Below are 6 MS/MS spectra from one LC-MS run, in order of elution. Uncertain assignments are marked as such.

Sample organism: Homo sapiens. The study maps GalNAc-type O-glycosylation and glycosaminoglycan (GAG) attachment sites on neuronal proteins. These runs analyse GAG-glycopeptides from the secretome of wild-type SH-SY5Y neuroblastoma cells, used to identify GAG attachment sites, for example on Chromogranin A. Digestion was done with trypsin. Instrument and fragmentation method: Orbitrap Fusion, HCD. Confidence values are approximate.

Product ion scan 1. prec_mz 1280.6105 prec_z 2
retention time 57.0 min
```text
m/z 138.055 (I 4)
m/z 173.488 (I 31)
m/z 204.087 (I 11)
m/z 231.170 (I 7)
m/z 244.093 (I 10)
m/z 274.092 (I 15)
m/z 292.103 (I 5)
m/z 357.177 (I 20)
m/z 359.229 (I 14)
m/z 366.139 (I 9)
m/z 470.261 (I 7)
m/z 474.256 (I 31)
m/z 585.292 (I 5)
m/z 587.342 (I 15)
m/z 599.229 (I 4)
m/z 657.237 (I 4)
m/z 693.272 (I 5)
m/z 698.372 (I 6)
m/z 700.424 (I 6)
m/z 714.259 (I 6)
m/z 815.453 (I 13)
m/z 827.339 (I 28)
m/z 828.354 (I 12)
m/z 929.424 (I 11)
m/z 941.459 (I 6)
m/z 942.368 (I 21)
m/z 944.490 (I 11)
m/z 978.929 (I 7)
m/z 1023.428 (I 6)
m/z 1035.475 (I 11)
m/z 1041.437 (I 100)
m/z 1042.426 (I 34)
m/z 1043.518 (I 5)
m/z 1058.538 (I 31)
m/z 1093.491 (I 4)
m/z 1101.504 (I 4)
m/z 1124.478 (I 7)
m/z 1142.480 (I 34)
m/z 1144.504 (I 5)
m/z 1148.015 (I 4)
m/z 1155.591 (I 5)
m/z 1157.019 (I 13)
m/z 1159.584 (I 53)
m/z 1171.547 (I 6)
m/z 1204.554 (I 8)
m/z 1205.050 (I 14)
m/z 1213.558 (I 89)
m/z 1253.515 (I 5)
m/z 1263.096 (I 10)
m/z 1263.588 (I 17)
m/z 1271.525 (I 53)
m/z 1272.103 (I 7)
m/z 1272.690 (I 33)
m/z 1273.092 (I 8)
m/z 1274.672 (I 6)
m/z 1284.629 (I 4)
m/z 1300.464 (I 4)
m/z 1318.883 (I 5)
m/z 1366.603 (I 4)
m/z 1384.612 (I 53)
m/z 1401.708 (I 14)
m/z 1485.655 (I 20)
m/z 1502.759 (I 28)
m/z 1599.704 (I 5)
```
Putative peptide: QEDKDDLDVTELTNEDLLDQLV
P(correct): 0.99
Other possibilities: nothing close
PTMs: none; Protein match: Lamina-associated polypeptide 2, isoform alpha (TMPO, P42166); Neutral mass: 2559.206 Da
Labelled peaks: 1041.437: b9-NH3, 1213.558: b21-NH3^2, 1384.612: b12-NH3, 1271.525: b11-NH3, 1159.584: y10, 1142.480: b10-NH3, 474.256: y4, 1058.538: y9, 827.339: b7-NH3, 1502.759: y13, 942.368: b8-NH3, 1485.655: b13-NH3, 357.177: int LDQ, 587.342: y5, 1401.708: y12, 359.229: y3, 1157.019: b20-NH3^2, 815.453: y7, 944.490: y8, 1035.475: b18-NH3^2, 244.093: int NE, 978.929: b17-NH3^2, 1272.103: p-NH3^2, 231.170: y2, 470.261: int LLDQ, 700.424: y6, 714.259: b6-NH3, 1599.704: b14-NH3, 599.229: b5-NH3, 1101.504: b19^2

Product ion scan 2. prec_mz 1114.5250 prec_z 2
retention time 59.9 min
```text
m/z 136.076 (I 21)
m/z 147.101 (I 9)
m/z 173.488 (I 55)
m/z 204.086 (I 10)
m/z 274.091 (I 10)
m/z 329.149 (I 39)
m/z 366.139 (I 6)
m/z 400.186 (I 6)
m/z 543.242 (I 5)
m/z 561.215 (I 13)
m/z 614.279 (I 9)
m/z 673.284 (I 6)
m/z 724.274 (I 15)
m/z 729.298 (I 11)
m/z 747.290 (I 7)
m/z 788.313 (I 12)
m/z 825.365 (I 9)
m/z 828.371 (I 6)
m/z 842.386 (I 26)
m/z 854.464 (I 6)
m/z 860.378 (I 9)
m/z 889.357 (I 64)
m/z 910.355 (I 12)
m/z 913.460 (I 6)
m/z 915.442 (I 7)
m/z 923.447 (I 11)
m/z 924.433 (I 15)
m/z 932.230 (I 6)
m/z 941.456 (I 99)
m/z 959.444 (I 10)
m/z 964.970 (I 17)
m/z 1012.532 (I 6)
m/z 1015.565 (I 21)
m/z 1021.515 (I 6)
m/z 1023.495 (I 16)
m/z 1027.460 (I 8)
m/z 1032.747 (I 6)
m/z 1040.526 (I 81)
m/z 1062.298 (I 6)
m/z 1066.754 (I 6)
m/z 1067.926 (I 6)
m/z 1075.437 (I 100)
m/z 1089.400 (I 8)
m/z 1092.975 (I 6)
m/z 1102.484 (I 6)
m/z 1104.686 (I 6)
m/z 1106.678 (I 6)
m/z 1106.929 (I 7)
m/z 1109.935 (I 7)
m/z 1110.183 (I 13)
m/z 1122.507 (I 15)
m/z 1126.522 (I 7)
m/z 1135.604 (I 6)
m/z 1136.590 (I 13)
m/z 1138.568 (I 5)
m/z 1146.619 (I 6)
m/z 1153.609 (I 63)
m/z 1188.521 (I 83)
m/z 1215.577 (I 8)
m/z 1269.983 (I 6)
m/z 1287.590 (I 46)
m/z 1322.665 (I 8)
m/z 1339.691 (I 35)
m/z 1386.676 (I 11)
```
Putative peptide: GELENADLVVLWTDGDTAYF
P(correct): 0.99
Other possibilities: nothing close
PTMs: none; Protein match: Dopamine beta-hydroxylase (DBH, P09172); Neutral mass: 2227.035 Da
Labelled peaks: 1075.437: y9, 941.456: b9, 1188.521: y10, 1040.526: b10, 889.357: y8, 1153.609: b11, 1287.590: y11, 329.149: y2, 1339.691: b12, 842.386: b8, 136.076: Imm-Y, 1023.495: b10-NH3, 924.433: b9-NH3, 1136.590: b11-NH3, 788.313: y7, 923.447: b9-H2O, 729.298: b7, 825.365: b8-NH3, 614.279: b6, 1322.665: b12-NH3, 1135.604: b11-H2O, 673.284: y6, 1012.532: a10, 913.460: a9, 400.186: y3, 543.242: b5

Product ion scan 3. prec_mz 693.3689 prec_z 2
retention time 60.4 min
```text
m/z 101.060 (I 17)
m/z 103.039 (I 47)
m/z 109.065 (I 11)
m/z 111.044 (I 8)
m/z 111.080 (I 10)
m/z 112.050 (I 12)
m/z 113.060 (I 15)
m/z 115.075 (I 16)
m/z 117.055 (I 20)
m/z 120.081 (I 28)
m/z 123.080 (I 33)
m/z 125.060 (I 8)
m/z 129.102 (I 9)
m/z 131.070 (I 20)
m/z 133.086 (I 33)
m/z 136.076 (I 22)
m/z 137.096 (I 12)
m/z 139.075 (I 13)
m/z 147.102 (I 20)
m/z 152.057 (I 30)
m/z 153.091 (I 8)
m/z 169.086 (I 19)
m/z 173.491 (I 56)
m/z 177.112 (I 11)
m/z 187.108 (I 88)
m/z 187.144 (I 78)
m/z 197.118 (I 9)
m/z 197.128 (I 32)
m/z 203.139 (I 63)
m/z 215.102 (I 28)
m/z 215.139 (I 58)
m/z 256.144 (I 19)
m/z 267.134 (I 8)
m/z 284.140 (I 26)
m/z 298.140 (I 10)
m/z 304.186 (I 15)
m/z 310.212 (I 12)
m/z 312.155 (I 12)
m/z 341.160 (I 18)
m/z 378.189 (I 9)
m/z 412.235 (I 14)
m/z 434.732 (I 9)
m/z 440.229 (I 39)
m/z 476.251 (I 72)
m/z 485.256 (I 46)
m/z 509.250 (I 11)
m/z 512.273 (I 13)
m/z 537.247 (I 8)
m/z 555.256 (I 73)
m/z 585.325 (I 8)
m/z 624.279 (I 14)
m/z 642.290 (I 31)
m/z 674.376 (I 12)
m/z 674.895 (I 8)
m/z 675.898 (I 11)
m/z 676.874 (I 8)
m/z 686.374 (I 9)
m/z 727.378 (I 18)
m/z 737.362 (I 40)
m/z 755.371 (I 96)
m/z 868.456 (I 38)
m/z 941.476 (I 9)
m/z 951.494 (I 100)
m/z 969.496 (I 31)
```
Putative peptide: DVPWGVDSLITLA
P(correct): 0.60
Other possibilities: nothing close
Neutral mass: 1384.723 Da
Labelled peaks: 187.108: a2, 555.256: b5, 203.139: y2, 215.102: b2, 304.186: y3, 312.155: b3, 537.247: b5-H2O

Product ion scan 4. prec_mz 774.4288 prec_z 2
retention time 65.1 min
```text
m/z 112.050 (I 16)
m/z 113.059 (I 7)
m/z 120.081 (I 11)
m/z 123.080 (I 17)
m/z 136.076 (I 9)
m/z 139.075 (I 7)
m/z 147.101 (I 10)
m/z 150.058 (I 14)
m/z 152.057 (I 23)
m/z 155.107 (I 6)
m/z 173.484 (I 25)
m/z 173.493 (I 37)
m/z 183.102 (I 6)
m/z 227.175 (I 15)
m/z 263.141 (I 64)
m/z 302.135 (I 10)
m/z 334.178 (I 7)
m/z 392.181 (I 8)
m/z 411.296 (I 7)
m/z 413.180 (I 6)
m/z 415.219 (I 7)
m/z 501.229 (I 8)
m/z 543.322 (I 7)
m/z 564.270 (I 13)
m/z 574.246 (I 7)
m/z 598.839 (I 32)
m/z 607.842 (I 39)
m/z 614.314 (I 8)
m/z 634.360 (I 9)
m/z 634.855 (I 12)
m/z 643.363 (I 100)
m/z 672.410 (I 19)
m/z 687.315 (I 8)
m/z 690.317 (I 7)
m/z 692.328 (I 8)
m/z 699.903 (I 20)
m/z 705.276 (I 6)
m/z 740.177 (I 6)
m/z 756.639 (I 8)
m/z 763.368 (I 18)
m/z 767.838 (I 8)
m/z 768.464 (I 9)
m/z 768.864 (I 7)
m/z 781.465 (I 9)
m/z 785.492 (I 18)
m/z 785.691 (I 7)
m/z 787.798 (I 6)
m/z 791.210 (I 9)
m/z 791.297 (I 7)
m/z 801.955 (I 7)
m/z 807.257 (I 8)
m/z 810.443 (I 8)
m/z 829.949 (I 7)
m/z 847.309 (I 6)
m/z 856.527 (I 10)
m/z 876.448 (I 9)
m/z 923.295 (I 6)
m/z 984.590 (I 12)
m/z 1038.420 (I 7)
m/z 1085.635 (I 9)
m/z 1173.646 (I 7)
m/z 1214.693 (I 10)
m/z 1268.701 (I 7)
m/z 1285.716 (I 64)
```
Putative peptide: ILLANFLAQTEALM
P(correct): 0.99
Other possibilities: nothing close
PTMs: none; Protein match: Glucose-6-phosphate isomerase (GPI, P06744); Neutral mass: 1546.843 Da
Labelled peaks: 263.141: y2, 1285.716: b12, 672.410: b6, 785.492: b7, 763.368: y7, 227.175: b2, 150.058: y1, 564.270: y5, 984.590: b9, 120.081: Imm-F, 302.135: int TEA, 856.527: b8, 876.448: y8, 768.464: b7-NH3, 1085.635: b10, 692.328: y6, 415.219: int TEAL, 411.296: b4, 334.178: y3

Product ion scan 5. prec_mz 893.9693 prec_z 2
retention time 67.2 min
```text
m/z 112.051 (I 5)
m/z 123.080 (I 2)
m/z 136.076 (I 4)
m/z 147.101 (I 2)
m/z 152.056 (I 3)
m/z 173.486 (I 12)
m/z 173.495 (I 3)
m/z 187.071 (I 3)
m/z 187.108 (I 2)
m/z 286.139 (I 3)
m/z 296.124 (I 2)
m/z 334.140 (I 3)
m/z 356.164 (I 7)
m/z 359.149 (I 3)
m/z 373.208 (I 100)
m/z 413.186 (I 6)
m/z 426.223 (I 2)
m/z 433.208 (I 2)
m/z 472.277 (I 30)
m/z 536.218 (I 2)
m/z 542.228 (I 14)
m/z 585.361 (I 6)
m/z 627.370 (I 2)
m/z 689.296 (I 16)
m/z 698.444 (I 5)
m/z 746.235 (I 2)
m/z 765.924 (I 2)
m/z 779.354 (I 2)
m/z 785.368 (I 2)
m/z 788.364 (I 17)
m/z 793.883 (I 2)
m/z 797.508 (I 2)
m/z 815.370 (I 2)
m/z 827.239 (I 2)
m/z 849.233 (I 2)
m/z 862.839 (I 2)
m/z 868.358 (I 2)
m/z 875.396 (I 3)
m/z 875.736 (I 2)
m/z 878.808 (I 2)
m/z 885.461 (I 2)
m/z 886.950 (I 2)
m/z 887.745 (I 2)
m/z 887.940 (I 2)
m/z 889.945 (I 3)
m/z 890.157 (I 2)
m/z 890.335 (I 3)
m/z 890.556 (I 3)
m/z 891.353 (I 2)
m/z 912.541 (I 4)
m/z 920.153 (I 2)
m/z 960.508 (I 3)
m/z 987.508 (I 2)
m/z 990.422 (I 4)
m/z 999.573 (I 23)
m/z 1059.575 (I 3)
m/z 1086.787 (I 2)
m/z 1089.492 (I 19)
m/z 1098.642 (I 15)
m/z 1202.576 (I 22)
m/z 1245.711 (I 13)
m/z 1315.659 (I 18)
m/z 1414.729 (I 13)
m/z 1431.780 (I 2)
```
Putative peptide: C(pyrocam)LVGEFVSDVLLVPEK
P(correct): 0.75
Other possibilities: nothing close
Neutral mass: 1785.924 Da
Labelled peaks: 373.208: y3, 472.277: y4, 999.573: y9, 1202.576: b11, 1089.492: b10, 1315.659: b12, 788.364: b7, 689.296: b6, 1098.642: y10, 542.228: b5, 1245.711: y11, 1414.729: b13, 356.164: b3, 585.361: y5, 413.186: b4, 698.444: y6, 912.541: y8, 990.422: b9, 187.071: int GE, 875.396: b8, 286.139: int VGE, 334.140: int GEF, 187.108: int VS, 765.924: y14^2, 1431.780: y13, 433.208: int VGEF, 797.508: y7, 885.461: p-NH3^2

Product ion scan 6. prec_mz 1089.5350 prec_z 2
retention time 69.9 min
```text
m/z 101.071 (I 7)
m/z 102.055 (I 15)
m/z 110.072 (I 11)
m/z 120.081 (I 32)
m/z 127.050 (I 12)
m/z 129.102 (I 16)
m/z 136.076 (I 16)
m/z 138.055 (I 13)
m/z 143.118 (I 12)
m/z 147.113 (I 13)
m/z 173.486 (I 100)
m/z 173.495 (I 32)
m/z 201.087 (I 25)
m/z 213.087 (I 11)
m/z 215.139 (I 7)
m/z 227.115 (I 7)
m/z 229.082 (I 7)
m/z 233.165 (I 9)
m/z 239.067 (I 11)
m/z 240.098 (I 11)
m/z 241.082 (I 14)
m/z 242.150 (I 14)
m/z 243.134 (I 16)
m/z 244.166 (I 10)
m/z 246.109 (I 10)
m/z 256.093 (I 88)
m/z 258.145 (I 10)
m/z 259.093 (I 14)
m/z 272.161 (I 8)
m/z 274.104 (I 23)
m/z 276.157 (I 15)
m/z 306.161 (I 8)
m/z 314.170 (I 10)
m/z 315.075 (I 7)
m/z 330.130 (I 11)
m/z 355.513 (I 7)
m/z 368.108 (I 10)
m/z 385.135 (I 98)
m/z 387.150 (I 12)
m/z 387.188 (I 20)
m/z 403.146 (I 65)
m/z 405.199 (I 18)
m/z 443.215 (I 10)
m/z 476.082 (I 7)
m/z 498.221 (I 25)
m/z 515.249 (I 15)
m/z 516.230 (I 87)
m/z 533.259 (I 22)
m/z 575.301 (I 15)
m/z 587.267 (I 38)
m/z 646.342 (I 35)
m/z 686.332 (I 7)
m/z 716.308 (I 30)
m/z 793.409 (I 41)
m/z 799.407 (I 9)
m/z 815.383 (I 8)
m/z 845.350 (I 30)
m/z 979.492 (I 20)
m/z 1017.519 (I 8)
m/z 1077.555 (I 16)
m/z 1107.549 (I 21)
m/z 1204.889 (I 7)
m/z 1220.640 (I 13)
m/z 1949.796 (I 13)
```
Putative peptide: (cam)-DTELAEELLQWFLQEEK
P(correct): 0.75
Other possibilities: nothing close
Neutral mass: 2177.055 Da
Labelled peaks: 385.135: b3-H2O, 256.093: b2-H2O, 516.230: b4, 403.146: b3, 793.409: y6, 587.267: b5, 646.342: y5, 120.081: Imm-F, 716.308: b6, 845.350: b7, 498.221: b4-H2O, 201.087: int AE, 274.104: b2, 533.259: y4, 1107.549: y8, 979.492: y7, 387.188: y3-H2O, 405.199: y3, 243.134: int EL, 129.102: y1-H2O, 276.157: y2, 102.055: Imm-E, 515.249: y4-H2O, 575.301: int LQWF, 259.093: int EE, 242.150: int LQ, 241.082: int EE-H2O, 1220.640: y9, 147.113: y1, 387.150: int QEE, 330.130: int AEE, 443.215: int ELAE, 258.145: y2-H2O, 246.109: a2, 314.170: int ELA, 215.139: int EL-CO, 101.071: Imm-Q